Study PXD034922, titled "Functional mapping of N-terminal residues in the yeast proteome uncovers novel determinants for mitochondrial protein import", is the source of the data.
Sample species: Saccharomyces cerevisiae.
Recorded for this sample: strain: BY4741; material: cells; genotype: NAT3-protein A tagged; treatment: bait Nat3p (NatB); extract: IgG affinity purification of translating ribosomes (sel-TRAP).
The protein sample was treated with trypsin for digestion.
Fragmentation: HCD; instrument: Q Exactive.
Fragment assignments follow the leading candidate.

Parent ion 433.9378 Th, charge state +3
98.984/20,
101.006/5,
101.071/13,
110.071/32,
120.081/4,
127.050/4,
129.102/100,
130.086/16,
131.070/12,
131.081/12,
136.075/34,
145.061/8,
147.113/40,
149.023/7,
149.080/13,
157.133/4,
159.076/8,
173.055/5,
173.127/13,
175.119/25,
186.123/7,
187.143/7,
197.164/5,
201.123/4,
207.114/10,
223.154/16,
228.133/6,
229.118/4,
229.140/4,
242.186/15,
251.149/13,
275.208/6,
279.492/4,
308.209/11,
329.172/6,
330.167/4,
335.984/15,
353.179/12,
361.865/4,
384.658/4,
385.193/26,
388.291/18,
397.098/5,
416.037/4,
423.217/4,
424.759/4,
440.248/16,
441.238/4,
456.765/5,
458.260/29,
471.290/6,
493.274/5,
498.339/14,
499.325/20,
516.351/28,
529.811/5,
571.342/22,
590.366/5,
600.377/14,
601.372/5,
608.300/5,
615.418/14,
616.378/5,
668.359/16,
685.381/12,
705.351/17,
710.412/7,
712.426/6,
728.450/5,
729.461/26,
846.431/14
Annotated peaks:
| m/z | ion |
|---|---|
| 147.113 | y1 |
| 275.208 | y2 |
| 388.291 | y3 |
| 516.351 | y4 |
| 615.418 | y5 |
| 308.209 | y5++ |
| 729.461 | y6 |
| 529.811 | y9++ |
| 242.186 | b2 |
| 458.260 | b4 |
| 571.342 | b5 |
| 685.381 | b6 |
| 456.765 | b8++ |
| 129.102 | y1-H2O |
| 130.086 | y1-NH3 |
| 498.339 | y4-H2O |
| 499.325 | y4-NH3 |
| 712.426 | y6-NH3 |
| 440.248 | b4-H2O |
| 441.238 | b4-NH3 |
| 668.359 | b6-NH3 |
| 330.167 | internal LDT |
| 101.071 | Imm-Q |
Candidate: KLDTLNVQLKK (0.99)
PTMs: none
Calculated monoisotopic mass: 1298.7922 Da
Matched intensity: 49%
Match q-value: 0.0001
From protein: Nuclear segregation protein BFR1 (BFR1, P38934)
Species: Saccharomyces cerevisiae
Residues whose order the peaks leave open: K1-L2, D3-T4